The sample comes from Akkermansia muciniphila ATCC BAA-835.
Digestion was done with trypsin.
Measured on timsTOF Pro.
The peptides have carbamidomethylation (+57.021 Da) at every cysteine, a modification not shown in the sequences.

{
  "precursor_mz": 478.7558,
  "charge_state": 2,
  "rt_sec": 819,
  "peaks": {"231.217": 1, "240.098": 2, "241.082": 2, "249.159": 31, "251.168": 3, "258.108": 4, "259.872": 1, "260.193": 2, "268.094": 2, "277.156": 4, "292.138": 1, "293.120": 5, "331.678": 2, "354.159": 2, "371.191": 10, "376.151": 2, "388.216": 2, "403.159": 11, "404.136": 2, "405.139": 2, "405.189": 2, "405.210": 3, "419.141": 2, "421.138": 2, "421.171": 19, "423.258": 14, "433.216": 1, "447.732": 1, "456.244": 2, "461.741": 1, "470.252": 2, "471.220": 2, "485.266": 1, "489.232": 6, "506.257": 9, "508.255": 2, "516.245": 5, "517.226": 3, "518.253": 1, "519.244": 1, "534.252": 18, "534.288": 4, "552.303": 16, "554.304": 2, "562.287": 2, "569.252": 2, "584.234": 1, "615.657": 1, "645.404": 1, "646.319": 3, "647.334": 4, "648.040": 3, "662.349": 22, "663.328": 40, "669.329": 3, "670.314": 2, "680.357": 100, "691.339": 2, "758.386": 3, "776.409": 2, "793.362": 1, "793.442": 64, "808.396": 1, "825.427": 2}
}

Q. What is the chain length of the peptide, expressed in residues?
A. 7 residues long.

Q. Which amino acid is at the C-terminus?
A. Lysine, symbol K.

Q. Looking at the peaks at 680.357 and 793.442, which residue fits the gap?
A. With a residue mass of 113.084, leucine or isoleucine (L/I) matches the gap of 113.085.

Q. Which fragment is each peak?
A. 260.193 y2; 423.258 y3; 552.303 y4; 680.357 y5; 793.442 y6; 277.156 b2; 405.210 b3; 534.252 b4; 534.288 y4-H2O; 662.349 y5-H2O; 663.328 y5-NH3; 331.678 y5-H2O^2; 776.409 y6-NH3; 388.216 y6-H2O^2; 516.245 b4-H2O; 517.226 b4-NH3; 793.362 b6-NH3; 249.159 a2; 506.257 a4; 240.098 internal QE-H2O; 258.108 internal QE; 371.191 internal LQE; 403.159 internal QEY-H2O; 421.171 internal QEY

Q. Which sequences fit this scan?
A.
1. YLQEYIK (99%)

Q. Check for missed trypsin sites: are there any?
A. The peptide contains none.